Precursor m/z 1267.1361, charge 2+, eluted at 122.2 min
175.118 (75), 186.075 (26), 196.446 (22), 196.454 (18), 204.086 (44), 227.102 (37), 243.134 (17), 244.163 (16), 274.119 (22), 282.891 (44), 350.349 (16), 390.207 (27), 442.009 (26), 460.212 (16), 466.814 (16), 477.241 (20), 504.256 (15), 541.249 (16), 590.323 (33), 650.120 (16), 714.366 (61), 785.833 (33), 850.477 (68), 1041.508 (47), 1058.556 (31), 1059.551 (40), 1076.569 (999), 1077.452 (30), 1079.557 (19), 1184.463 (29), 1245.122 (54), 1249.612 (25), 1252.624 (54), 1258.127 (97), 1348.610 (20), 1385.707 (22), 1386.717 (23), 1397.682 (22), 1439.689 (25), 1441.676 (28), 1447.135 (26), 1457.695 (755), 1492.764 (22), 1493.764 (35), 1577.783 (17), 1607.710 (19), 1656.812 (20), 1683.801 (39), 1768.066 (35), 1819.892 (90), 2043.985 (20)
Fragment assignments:
175.118: y(1) +R
390.207: y(4) +GAS
477.241: y(5) +S
590.323: y(6) +I
850.477: y(8) +FI
1076.569: y(10) +PE
1492.764: y(14)
1819.892: y(17) +PTE
714.366: b(6)
1041.508: b(9) +PTE
1457.695: b(13)
1683.801: b(15) +PE
460.212: y(5)-NH3
1058.556: y(10)-H2O
1059.551: y(10)-NH3
1439.689: b(13)-H2O
1258.127: p-H2O²⁺
227.102: int. PE
243.134: int. EL
274.119: int. SW
1493.764: y(14) M+1
Proposed sequence: GVSWQRPTELTSDPEFIISGASR - 90%
Mods: none
Error: -1.3 ppm
Matched intensity: 77%
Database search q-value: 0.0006
Observed mass: 2532.258 Da
Stretches of unproven order: G1-R6, P7-E9, L10-D13, P14-E15, F16-I17, G20-S22

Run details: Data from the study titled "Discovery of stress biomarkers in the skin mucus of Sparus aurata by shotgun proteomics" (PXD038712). The material is from Sparus aurata. Conditions of this sample: material: skin mucus; treatment: hypoxia. Proteolysis: trypsin. Acquisition was done on Q Exactive.